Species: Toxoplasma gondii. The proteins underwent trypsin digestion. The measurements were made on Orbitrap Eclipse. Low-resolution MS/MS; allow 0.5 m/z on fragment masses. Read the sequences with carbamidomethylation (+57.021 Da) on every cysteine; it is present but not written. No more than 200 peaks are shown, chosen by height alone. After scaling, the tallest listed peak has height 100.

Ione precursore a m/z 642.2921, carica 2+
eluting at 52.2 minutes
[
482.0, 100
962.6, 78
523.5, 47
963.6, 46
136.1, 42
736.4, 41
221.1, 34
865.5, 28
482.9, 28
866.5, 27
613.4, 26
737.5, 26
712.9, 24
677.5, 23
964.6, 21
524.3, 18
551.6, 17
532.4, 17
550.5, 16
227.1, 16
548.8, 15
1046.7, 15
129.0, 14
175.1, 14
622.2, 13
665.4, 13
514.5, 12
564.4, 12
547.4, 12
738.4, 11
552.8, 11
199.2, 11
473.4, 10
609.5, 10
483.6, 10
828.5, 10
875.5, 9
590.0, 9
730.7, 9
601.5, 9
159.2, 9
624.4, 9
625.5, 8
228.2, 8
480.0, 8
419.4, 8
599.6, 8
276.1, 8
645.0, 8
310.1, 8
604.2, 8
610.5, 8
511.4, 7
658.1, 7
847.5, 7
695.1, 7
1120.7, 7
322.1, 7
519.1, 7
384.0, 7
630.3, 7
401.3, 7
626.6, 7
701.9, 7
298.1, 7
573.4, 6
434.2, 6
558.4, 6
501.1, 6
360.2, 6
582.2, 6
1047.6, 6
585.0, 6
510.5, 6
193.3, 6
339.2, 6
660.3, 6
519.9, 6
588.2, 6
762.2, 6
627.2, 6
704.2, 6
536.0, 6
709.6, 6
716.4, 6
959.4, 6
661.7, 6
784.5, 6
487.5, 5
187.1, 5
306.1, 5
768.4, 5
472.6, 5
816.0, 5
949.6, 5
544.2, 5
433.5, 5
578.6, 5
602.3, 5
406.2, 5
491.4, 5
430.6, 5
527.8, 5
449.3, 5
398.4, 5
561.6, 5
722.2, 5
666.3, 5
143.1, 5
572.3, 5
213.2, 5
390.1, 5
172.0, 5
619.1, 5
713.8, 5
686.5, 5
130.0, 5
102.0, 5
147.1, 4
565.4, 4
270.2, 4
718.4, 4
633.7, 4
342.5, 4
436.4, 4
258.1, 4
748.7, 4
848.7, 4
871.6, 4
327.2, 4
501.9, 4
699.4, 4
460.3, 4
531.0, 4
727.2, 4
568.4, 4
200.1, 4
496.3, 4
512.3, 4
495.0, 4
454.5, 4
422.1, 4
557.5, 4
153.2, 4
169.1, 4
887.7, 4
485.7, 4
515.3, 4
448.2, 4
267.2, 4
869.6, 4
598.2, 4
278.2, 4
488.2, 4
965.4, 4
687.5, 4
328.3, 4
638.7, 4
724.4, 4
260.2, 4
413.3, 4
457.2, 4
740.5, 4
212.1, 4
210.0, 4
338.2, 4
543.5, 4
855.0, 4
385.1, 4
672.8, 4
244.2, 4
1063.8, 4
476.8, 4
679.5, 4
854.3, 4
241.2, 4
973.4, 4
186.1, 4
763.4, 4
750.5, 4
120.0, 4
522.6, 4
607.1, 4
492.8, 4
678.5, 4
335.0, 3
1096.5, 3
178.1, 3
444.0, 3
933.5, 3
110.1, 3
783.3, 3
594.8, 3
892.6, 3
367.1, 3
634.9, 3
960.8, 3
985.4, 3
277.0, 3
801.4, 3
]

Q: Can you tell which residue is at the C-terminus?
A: R, that is, arginine.

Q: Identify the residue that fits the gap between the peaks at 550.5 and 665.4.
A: Taking the difference yields 114.9, in agreement with aspartate (D), residue mass 115.0.

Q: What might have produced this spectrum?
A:
1. YGTPEADMIMR [0.99]

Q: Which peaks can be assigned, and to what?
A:
m/z 175.1: y1
m/z 221.1: b2
m/z 419.4: y3 or b4
m/z 482.0: y8++
m/z 523.5: y9-H2O++
m/z 532.4: y4-H2O or y9++
m/z 550.5: y4
m/z 601.5: b6-H2O
m/z 665.4: y5
m/z 666.3: y5 M+1
m/z 736.4: y6
m/z 737.5: y6 M+1
m/z 865.5: y7 or b8
m/z 962.6: y8
m/z 963.6: y8 M+1

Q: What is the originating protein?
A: Uncharacterized protein (TGME49_246720, A0A125YIW9), residues 73 to 83.

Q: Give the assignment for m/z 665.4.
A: m/z 665.4 is y5: the last 5 residues (DMIMR), charge 1+.

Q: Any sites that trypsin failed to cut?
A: Zero missed sites.

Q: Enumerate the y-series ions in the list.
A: y1, y4, y5, y6 and y8.